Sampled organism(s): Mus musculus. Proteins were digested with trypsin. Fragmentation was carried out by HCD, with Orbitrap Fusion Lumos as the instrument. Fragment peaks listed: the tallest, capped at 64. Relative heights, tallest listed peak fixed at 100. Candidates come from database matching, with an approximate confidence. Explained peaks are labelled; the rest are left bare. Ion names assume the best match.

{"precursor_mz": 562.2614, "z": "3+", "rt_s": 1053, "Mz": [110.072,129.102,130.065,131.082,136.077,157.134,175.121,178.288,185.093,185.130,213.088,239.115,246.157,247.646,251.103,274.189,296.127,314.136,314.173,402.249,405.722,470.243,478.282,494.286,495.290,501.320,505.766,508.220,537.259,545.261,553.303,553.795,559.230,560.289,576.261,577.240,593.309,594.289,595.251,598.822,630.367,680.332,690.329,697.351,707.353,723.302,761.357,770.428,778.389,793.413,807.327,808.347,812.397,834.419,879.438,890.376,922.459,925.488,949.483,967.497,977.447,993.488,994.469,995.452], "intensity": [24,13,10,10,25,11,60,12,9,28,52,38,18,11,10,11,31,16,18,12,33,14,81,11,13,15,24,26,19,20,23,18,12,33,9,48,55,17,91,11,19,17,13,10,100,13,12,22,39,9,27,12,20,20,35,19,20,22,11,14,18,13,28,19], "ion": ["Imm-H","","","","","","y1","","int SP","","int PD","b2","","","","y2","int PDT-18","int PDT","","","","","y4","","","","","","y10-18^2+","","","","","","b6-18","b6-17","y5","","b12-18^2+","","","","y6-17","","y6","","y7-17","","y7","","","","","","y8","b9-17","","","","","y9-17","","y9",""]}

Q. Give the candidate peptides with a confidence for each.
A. HTGPNSPDTANDGFVR
Certainty: 99%

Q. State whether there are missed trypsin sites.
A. Zero missed sites.

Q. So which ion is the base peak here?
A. m/z 707.353 corresponds to y6, i.e. the last 6 residues (NDGFVR), charge 1+.

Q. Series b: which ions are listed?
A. b2.

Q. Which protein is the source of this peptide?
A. Heterogeneous nuclear ribonucleoprotein H (Hnrnph1, O35737), residues 99 to 114 (not unique: other genes encoding it, 1).